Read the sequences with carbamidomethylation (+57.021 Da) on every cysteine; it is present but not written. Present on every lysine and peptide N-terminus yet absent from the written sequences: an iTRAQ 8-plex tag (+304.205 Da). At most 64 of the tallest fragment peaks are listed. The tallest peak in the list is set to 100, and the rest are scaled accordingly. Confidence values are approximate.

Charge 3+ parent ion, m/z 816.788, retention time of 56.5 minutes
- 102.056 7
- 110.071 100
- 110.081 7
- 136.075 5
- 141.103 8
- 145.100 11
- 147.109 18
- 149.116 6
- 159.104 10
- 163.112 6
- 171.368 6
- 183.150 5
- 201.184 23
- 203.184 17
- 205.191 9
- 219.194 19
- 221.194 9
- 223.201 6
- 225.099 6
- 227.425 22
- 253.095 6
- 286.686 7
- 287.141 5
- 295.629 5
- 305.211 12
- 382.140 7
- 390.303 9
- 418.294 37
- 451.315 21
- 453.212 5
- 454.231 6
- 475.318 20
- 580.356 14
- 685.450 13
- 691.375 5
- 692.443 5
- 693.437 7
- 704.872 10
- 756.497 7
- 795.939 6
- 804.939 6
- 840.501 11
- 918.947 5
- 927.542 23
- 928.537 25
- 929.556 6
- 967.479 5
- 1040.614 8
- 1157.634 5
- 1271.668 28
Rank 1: LGPLAGDVEDHLSFLEK (confidence 0.99)
Mods: only the fixed ones; Chemical formula: C97[13C]14H178N26[15N]2O33; Theoretical neutral mass: 2447.3521 Da; Explained intensity: 58%; Bonds covered: 12 of 16; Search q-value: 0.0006; Order not shown by the fragments: P3-L4, G6-D7, V8-D10
Peak labels:
immonium E	102.056
immonium H	110.071
intact tag	305.211
a1	390.303
b1	418.294
y1	451.315
b2	475.318
y2	580.356
b4	685.450
y3	693.437
b11(2+)	704.872
b5	756.497
b13-H2O(2+)	795.939
b13(2+)	804.939
y4	840.501
y5	927.542
b7	928.537
y6	1040.614
b10	1271.668

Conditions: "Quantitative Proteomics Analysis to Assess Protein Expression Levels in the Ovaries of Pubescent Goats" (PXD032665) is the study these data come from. The sample material stems from Capra hircus. Sample details: strain: Anhui white goat; material: ovary; itraq mix: prepubertal and pubertal ovaries. Enzyme: trypsin. Recorded on Q Exactive HF.